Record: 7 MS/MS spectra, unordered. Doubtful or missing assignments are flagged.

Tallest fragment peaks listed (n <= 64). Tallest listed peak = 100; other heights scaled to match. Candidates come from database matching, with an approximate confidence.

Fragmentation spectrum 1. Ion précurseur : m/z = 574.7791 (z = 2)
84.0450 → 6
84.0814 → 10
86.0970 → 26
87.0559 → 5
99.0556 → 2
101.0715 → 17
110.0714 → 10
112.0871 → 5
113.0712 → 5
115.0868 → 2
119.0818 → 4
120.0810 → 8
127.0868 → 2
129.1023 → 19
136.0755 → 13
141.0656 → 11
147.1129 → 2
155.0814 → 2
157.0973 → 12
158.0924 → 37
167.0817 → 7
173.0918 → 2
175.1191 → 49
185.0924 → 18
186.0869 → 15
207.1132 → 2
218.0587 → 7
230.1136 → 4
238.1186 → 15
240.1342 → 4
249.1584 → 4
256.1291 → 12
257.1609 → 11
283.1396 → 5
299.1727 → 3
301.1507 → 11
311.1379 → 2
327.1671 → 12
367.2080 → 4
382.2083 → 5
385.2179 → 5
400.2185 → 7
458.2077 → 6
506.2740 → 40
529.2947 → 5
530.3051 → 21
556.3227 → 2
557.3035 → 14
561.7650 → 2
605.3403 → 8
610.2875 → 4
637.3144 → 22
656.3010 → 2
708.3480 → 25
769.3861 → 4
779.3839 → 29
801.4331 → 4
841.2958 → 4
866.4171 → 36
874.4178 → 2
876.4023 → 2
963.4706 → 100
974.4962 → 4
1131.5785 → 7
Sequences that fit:
- NAPSAAMPYAR: 0.99
Annotation:
84.0450 → 6 = none
84.0814 → 10 = none
86.0970 → 26 = none
87.0559 → 5 = a1
99.0556 → 2 = none
101.0715 → 17 = none
110.0714 → 10 = none
112.0871 → 5 = R-NH3 immonium
113.0712 → 5 = none
115.0868 → 2 = none
119.0818 → 4 = none
120.0810 → 8 = none
127.0868 → 2 = none
129.1023 → 19 = none
136.0755 → 13 = Y immonium
141.0656 → 11 = none
147.1129 → 2 = none
155.0814 → 2 = none
157.0973 → 12 = internal-PS-CO
158.0924 → 37 = a2
167.0817 → 7 = internal-PS-H2O
173.0918 → 2 = none
175.1191 → 49 = y1
185.0924 → 18 = internal-PS
186.0869 → 15 = b2
207.1132 → 2 = none
218.0587 → 7 = none
230.1136 → 4 = internal-SAA
238.1186 → 15 = internal-APS-H2O
240.1342 → 4 = none
249.1584 → 4 = none
256.1291 → 12 = internal-APS
257.1609 → 11 = none
283.1396 → 5 = b3
299.1727 → 3 = none
301.1507 → 11 = none
311.1379 → 2 = none
327.1671 → 12 = internal-APSA
367.2080 → 4 = none
382.2083 → 5 = none
385.2179 → 5 = none
400.2185 → 7 = none
458.2077 → 6 = internal-PSAAM
506.2740 → 40 = y4
529.2947 → 5 = none
530.3051 → 21 = none
556.3227 → 2 = none
557.3035 → 14 = none
561.7650 → 2 = none
605.3403 → 8 = none
610.2875 → 4 = none
637.3144 → 22 = y5
656.3010 → 2 = none
708.3480 → 25 = y6
769.3861 → 4 = none
779.3839 → 29 = y7
801.4331 → 4 = none
841.2958 → 4 = none
866.4171 → 36 = y8
874.4178 → 2 = none
876.4023 → 2 = none
963.4706 → 100 = y9
974.4962 → 4 = none
1131.5785 → 7 = none

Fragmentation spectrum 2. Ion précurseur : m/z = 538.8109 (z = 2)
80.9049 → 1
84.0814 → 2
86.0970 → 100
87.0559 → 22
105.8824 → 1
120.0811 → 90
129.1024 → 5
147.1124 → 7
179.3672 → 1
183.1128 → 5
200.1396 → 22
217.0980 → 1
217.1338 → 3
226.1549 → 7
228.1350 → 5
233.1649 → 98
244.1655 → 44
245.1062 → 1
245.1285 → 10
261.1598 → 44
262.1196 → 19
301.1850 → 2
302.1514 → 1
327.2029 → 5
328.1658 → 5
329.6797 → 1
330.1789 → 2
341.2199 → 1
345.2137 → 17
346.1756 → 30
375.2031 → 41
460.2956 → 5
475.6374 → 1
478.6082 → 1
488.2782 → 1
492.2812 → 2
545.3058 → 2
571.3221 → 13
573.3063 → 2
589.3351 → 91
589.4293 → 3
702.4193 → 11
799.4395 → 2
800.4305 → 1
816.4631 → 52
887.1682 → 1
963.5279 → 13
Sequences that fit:
- LFNIPFTPK: 0.99
Annotation:
80.9049 → 1 = none
84.0814 → 2 = K-NH3 immonium
86.0970 → 100 = L/I immonium
87.0559 → 22 = N immonium
105.8824 → 1 = none
120.0811 → 90 = F immonium
129.1024 → 5 = y1-H2O
147.1124 → 7 = y1
179.3672 → 1 = none
183.1128 → 5 = none
200.1396 → 22 = internal-NI-CO
217.0980 → 1 = none
217.1338 → 3 = internal-PF-CO
226.1549 → 7 = y2-H2O
228.1350 → 5 = internal-NI
233.1649 → 98 = a2
244.1655 → 44 = y2
245.1062 → 1 = none
245.1285 → 10 = internal-PF
261.1598 → 44 = b2
262.1196 → 19 = internal-FN
301.1850 → 2 = none
302.1514 → 1 = none
327.2029 → 5 = y3-H2O
328.1658 → 5 = internal-PFT-H2O
329.6797 → 1 = none
330.1789 → 2 = none
341.2199 → 1 = none
345.2137 → 17 = y3
346.1756 → 30 = internal-PFT
375.2031 → 41 = b3
460.2956 → 5 = none
475.6374 → 1 = none
478.6082 → 1 = none
488.2782 → 1 = none
492.2812 → 2 = y4
545.3058 → 2 = none
571.3221 → 13 = y5-H2O
573.3063 → 2 = none
589.3351 → 91 = y5
589.4293 → 3 = none
702.4193 → 11 = y6
799.4395 → 2 = y7-NH3
800.4305 → 1 = none
816.4631 → 52 = y7
887.1682 → 1 = none
963.5279 → 13 = y8

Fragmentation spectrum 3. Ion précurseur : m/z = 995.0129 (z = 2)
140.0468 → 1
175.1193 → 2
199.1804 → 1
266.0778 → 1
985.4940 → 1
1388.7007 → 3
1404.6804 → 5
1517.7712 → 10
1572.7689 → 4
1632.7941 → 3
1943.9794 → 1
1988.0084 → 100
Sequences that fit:
- LIEDYFIQREELTYR at M+1: 0.60
- none of these: 0.40
Annotation:
140.0468 → 1 = none
175.1193 → 2 = y1
199.1804 → 1 = a2
266.0778 → 1 = none
985.4940 → 1 = prec-H2O++
1388.7007 → 3 = none
1404.6804 → 5 = none
1517.7712 → 10 = y11
1572.7689 → 4 = none
1632.7941 → 3 = y12
1943.9794 → 1 = none
1988.0084 → 100 = prec

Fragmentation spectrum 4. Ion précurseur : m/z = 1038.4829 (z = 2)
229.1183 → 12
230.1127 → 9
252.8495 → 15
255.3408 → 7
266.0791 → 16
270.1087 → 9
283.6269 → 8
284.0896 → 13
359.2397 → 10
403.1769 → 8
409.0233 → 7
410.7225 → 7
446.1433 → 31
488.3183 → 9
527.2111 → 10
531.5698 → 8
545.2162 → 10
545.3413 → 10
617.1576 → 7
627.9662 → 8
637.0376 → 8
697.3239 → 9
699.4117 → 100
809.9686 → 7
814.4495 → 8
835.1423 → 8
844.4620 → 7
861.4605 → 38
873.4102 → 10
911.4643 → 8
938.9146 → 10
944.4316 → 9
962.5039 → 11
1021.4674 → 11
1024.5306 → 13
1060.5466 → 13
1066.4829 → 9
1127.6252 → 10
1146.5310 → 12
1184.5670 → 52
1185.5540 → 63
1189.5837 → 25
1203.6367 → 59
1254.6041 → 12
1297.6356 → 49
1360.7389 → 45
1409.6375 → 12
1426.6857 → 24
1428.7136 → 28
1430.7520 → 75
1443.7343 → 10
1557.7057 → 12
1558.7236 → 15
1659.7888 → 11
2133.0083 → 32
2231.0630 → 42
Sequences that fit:
- DATQTMEIC(cam)YGQMGSLLR at M+2: 0.90
Annotation:
229.1183 → 12 = none
230.1127 → 9 = none
252.8495 → 15 = none
255.3408 → 7 = none
266.0791 → 16 = none
270.1087 → 9 = b3-H2O
283.6269 → 8 = none
284.0896 → 13 = none
359.2397 → 10 = none
403.1769 → 8 = none
409.0233 → 7 = none
410.7225 → 7 = none
446.1433 → 31 = none
488.3183 → 9 = y4
527.2111 → 10 = none
531.5698 → 8 = none
545.2162 → 10 = none
545.3413 → 10 = y5
617.1576 → 7 = none
627.9662 → 8 = none
637.0376 → 8 = none
697.3239 → 9 = none
699.4117 → 100 = none
809.9686 → 7 = none
814.4495 → 8 = none
835.1423 → 8 = none
844.4620 → 7 = none
861.4605 → 38 = y8
873.4102 → 10 = none
911.4643 → 8 = none
938.9146 → 10 = none
944.4316 → 9 = y16++
962.5039 → 11 = none
1021.4674 → 11 = none
1024.5306 → 13 = y9
1060.5466 → 13 = none
1066.4829 → 9 = none
1127.6252 → 10 = none
1146.5310 → 12 = none
1184.5670 → 52 = y10
1185.5540 → 63 = none
1189.5837 → 25 = none
1203.6367 → 59 = none
1254.6041 → 12 = none
1297.6356 → 49 = y11
1360.7389 → 45 = none
1409.6375 → 12 = y12-NH3
1426.6857 → 24 = y12
1428.7136 → 28 = none
1430.7520 → 75 = none
1443.7343 → 10 = none
1557.7057 → 12 = y13
1558.7236 → 15 = none
1659.7888 → 11 = none
2133.0083 → 32 = none
2231.0630 → 42 = none

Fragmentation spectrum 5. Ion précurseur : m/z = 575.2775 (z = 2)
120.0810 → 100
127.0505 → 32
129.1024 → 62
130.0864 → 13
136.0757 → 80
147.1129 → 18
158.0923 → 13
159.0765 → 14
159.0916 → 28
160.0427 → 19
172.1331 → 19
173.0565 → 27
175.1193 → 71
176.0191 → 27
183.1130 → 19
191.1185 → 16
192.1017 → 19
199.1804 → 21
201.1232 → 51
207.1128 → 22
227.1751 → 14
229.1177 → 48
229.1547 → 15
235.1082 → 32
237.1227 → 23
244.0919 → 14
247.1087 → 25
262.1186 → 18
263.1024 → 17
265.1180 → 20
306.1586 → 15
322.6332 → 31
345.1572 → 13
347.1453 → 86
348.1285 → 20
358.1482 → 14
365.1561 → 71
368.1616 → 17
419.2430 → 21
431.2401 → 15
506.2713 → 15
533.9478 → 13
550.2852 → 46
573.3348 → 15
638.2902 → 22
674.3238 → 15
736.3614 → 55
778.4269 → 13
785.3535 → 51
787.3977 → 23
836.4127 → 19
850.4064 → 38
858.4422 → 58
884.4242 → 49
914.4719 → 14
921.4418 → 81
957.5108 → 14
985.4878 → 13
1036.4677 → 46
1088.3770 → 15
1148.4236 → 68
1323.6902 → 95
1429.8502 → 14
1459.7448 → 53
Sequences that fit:
- LDANWMLMR: 0.90
Annotation:
120.0810 → 100 = none
127.0505 → 32 = none
129.1024 → 62 = none
130.0864 → 13 = none
136.0757 → 80 = none
147.1129 → 18 = none
158.0923 → 13 = y1-NH3
159.0765 → 14 = none
159.0916 → 28 = W immonium
160.0427 → 19 = none
172.1331 → 19 = none
173.0565 → 27 = none
175.1193 → 71 = y1
176.0191 → 27 = none
183.1130 → 19 = none
191.1185 → 16 = none
192.1017 → 19 = none
199.1804 → 21 = none
201.1232 → 51 = a2
207.1128 → 22 = none
227.1751 → 14 = none
229.1177 → 48 = b2
229.1547 → 15 = none
235.1082 → 32 = none
237.1227 → 23 = none
244.0919 → 14 = none
247.1087 → 25 = none
262.1186 → 18 = none
263.1024 → 17 = none
265.1180 → 20 = none
306.1586 → 15 = y2
322.6332 → 31 = none
345.1572 → 13 = none
347.1453 → 86 = none
348.1285 → 20 = none
358.1482 → 14 = none
365.1561 → 71 = none
368.1616 → 17 = none
419.2430 → 21 = y3
431.2401 → 15 = none
506.2713 → 15 = none
533.9478 → 13 = none
550.2852 → 46 = y4
573.3348 → 15 = none
638.2902 → 22 = none
674.3238 → 15 = none
736.3614 → 55 = y5
778.4269 → 13 = none
785.3535 → 51 = none
787.3977 → 23 = none
836.4127 → 19 = none
850.4064 → 38 = y6
858.4422 → 58 = none
884.4242 → 49 = none
914.4719 → 14 = none
921.4418 → 81 = y7
957.5108 → 14 = none
985.4878 → 13 = none
1036.4677 → 46 = y8
1088.3770 → 15 = none
1148.4236 → 68 = none
1323.6902 → 95 = none
1429.8502 → 14 = none
1459.7448 → 53 = none

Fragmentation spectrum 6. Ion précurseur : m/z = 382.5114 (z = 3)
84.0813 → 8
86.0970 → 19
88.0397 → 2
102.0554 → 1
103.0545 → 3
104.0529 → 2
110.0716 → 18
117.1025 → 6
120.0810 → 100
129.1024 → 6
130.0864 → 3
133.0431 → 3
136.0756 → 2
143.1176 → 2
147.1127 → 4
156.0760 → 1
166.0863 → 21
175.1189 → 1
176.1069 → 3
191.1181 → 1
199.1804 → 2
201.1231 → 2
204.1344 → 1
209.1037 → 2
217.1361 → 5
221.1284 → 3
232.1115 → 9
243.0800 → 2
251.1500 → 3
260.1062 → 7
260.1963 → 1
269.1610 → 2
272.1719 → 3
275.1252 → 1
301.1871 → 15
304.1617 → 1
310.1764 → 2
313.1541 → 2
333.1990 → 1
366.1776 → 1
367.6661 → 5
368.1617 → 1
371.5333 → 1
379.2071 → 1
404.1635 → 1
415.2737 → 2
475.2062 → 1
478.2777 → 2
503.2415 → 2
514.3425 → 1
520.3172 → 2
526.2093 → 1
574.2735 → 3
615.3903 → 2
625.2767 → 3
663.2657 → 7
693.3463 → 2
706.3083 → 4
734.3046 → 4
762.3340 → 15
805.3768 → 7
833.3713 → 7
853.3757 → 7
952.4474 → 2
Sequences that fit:
- VC(cam)VEHHAFF: 0.95
Annotation:
84.0813 → 8 = none
86.0970 → 19 = none
88.0397 → 2 = none
102.0554 → 1 = E immonium
103.0545 → 3 = none
104.0529 → 2 = none
110.0716 → 18 = H immonium
117.1025 → 6 = none
120.0810 → 100 = F immonium
129.1024 → 6 = none
130.0864 → 3 = none
133.0431 → 3 = C(cam) immonium
136.0756 → 2 = none
143.1176 → 2 = none
147.1127 → 4 = none
156.0760 → 1 = none
166.0863 → 21 = y1
175.1189 → 1 = none
176.1069 → 3 = none
191.1181 → 1 = none
199.1804 → 2 = none
201.1231 → 2 = none
204.1344 → 1 = none
209.1037 → 2 = internal-HA
217.1361 → 5 = none
221.1284 → 3 = none
232.1115 → 9 = a2
243.0800 → 2 = none
251.1500 → 3 = none
260.1062 → 7 = b2
260.1963 → 1 = none
269.1610 → 2 = none
272.1719 → 3 = none
275.1252 → 1 = internal-HH
301.1871 → 15 = none
304.1617 → 1 = none
310.1764 → 2 = none
313.1541 → 2 = y2
333.1990 → 1 = none
366.1776 → 1 = internal-VEH
367.6661 → 5 = none
368.1617 → 1 = none
371.5333 → 1 = none
379.2071 → 1 = none
404.1635 → 1 = none
415.2737 → 2 = none
475.2062 → 1 = internal-EHHA
478.2777 → 2 = none
503.2415 → 2 = y4-H2O
514.3425 → 1 = none
520.3172 → 2 = none
526.2093 → 1 = internal-C(cam)VEH
574.2735 → 3 = none
615.3903 → 2 = none
625.2767 → 3 = b5
663.2657 → 7 = none
693.3463 → 2 = none
706.3083 → 4 = none
734.3046 → 4 = none
762.3340 → 15 = b6
805.3768 → 7 = a7
833.3713 → 7 = b7
853.3757 → 7 = none
952.4474 → 2 = none

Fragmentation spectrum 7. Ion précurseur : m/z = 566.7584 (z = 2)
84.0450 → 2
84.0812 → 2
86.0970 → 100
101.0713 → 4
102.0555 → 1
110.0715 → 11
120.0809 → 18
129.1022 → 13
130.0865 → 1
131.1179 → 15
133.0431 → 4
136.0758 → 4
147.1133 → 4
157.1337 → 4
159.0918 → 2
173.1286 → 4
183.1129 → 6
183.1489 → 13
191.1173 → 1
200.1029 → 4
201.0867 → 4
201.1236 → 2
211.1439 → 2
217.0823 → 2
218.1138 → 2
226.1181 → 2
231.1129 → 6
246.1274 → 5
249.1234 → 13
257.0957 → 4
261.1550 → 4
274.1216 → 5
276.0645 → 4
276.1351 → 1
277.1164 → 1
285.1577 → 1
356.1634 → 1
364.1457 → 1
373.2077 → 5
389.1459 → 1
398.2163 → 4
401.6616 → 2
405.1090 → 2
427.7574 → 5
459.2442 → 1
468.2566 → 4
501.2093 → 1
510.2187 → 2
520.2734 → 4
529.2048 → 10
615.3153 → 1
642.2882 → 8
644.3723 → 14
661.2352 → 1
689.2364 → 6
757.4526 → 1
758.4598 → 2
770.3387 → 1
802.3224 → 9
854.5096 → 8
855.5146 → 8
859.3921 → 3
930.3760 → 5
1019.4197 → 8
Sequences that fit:
- IC(cam)DEFHIQA: 0.90
Annotation:
84.0450 → 2 = E-H2O immonium
84.0812 → 2 = none
86.0970 → 100 = L/I immonium
101.0713 → 4 = Q immonium
102.0555 → 1 = E immonium
110.0715 → 11 = H immonium
120.0809 → 18 = F immonium
129.1022 → 13 = none
130.0865 → 1 = none
131.1179 → 15 = none
133.0431 → 4 = C(cam) immonium
136.0758 → 4 = none
147.1133 → 4 = none
157.1337 → 4 = none
159.0918 → 2 = none
173.1286 → 4 = none
183.1129 → 6 = none
183.1489 → 13 = none
191.1173 → 1 = none
200.1029 → 4 = y2-H2O
201.0867 → 4 = y2-NH3
201.1236 → 2 = none
211.1439 → 2 = none
217.0823 → 2 = none
218.1138 → 2 = y2
226.1181 → 2 = y4-NH3++
231.1129 → 6 = none
246.1274 → 5 = a2
249.1234 → 13 = internal-EF-CO
257.0957 → 4 = none
261.1550 → 4 = none
274.1216 → 5 = b2
276.0645 → 4 = internal-C(cam)D
276.1351 → 1 = none
277.1164 → 1 = internal-EF
285.1577 → 1 = none
356.1634 → 1 = none
364.1457 → 1 = none
373.2077 → 5 = none
389.1459 → 1 = b3
398.2163 → 4 = internal-FHI
401.6616 → 2 = b6++
405.1090 → 2 = internal-C(cam)DE
427.7574 → 5 = none
459.2442 → 1 = none
468.2566 → 4 = y4
501.2093 → 1 = y8-H2O++
510.2187 → 2 = y8++
520.2734 → 4 = none
529.2048 → 10 = internal-DEFH
615.3153 → 1 = y5
642.2882 → 8 = none
644.3723 → 14 = none
661.2352 → 1 = none
689.2364 → 6 = none
757.4526 → 1 = none
758.4598 → 2 = none
770.3387 → 1 = none
802.3224 → 9 = b6
854.5096 → 8 = none
855.5146 → 8 = none
859.3921 → 3 = y7
930.3760 → 5 = none
1019.4197 → 8 = y8

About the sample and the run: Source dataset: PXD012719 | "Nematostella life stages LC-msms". Species sampled: Nematostella vectensis. Digestion: trypsin. Spectra were acquired on Q Exactive. The peak lists were processed by MaxQuant, which moves fragments of known charge to their 1+ m/z.